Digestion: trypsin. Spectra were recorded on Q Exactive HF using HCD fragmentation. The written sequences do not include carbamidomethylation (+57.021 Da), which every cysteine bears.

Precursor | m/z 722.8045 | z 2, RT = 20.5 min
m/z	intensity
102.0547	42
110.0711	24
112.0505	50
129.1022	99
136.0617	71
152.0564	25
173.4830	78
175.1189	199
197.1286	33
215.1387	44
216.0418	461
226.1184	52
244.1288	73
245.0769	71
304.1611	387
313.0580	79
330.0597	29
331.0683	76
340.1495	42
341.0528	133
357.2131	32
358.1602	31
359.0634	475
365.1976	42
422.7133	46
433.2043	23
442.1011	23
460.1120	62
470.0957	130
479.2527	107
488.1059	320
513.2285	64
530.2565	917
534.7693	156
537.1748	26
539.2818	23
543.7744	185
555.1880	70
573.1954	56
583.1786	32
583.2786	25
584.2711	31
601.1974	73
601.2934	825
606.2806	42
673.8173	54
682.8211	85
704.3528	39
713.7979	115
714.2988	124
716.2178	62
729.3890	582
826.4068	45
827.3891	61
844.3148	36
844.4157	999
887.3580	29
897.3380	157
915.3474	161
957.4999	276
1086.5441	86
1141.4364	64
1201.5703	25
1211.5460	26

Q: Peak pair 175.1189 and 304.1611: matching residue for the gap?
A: A gap of 129.0422 fits glutamate (E), residue mass 129.0426.

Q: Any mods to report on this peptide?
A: Yes, namely phosphorylation on Y1.

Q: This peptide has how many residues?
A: 11 residues.

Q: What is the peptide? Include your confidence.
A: {"Y[Phospho]DEIDKAPEER": "99%"}

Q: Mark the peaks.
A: 102.0547: immonium E | 175.1189: y1 | 216.0418: a1 | 244.1288: int. DK | 245.0769: int. DE | 304.1611: y2 | 331.0683: a2 | 340.1495: int. DEI-18 | 341.0528: b2-18 | 357.2131: int. IDK | 358.1602: int. DEI | 359.0634: b2 | 365.1976: y6^2 | 422.7133: y7^2 | 433.2043: y3 | 460.1120: a3 | 470.0957: b3-18 | 479.2527: y8^2 | 488.1059: b3 | 513.2285: y4-17 | 530.2565: y4 | 534.7693: y9-18^2 | 543.7744: y9^2 | 583.1786: b4-18 | 583.2786: y5-18 | 584.2711: y5-17 | 601.2934: y5 | 673.8173: parent-98^2 | 713.7979: parent-18^2 | 714.2988: parent-18^2+i | 716.2178: b5 | 729.3890: y6 | 826.4068: y7-18 | 827.3891: y7-17 | 844.3148: b6 | 844.4157: y7 | 887.3580: a7 | 897.3380: b7-18 | 915.3474: b7 | 957.4999: y8 | 1086.5441: y9 | 1141.4364: b9 | 1201.5703: y10

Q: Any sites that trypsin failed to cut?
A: 1, C-terminal to K6.